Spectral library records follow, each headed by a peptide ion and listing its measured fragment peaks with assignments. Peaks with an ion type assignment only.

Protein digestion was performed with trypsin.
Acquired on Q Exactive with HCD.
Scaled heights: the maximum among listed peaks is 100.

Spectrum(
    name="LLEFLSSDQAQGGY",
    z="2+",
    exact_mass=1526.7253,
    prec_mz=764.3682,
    Mz=np.array([503.285, 424.182, 390.200, 356.217, 296.122, 239.101, 227.174, 199.179, 182.080, 136.075, 120.080]),
    i=np.array([25, 22, 21, 29, 32, 46, 48, 53, 100, 96, 40]),
    ann=["b4", "y4", "internal LEF", "b3", "y3", "y2", "b2", "a2", "y1", "immonium Y", "immonium F"]
)
How sure: very high, 99%

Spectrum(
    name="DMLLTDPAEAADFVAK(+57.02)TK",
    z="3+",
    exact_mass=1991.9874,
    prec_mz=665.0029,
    Mz=np.array([1304.680, 1207.625, 1136.591, 1007.548, 936.512, 873.966, 865.474, 817.425, 760.881, 750.448, 710.357, 652.843, 643.841, 603.380, 555.237, 504.314, 433.277, 369.175, 360.157, 298.138, 248.160, 247.074, 227.174, 219.079, 215.138, 199.180, 169.097, 147.112]),
    i=np.array([20, 8, 17, 27, 23, 8, 22, 21, 29, 14, 19, 100, 7, 9, 6, 13, 6, 7, 36, 14, 7, 82, 12, 73, 7, 16, 10, 7]),
    ann=["y12", "y11", "y10", "y9", "y8", "y16(2+)", "y7", "y15(2+)", "y14(2+)", "y6", "y13(2+)", "y12(2+)", "y12-H2O(2+)", "y5", "internal PAEAAD", "y4", "y3", "internal PAEA", "b3", "internal PAE", "y2", "b2", "internal LL", "a2", "internal LT", "internal LL-CO", "internal PA", "y1"]
)
How sure: high, 90%

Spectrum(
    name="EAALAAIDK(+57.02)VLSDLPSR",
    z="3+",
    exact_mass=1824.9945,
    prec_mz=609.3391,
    Mz=np.array([1186.635, 1071.608, 1021.561, 886.494, 813.461, 787.426, 777.942, 721.400, 685.882, 674.343, 650.363, 593.822, 587.311, 536.310, 509.271, 472.285, 438.232, 385.206, 367.196, 359.202, 327.201, 272.123, 256.164, 254.112, 201.086, 185.128, 183.075, 175.118, 173.091, 157.133]),
    i=np.array([15, 8, 9, 36, 25, 79, 24, 100, 75, 71, 37, 34, 23, 22, 11, 72, 26, 9, 38, 42, 7, 34, 15, 13, 29, 16, 12, 8, 26, 17]),
    ann=["y10", "y9", "b10-H2O", "y8", "y15(2+)", "y7", "y14(2+)", "y13(2+)", "y12(2+)", "y6", "y11(2+)", "y10(2+)", "y5", "y9(2+)", "b6-H2O", "y4", "b5-H2O", "b4", "b4-H2O", "y3", "internal AALA", "b3", "internal AAL", "b3-H2O", "b2", "internal AL", "b2-H2O", "y1", "a2", "internal AL-CO"]
)
How sure: high, 90%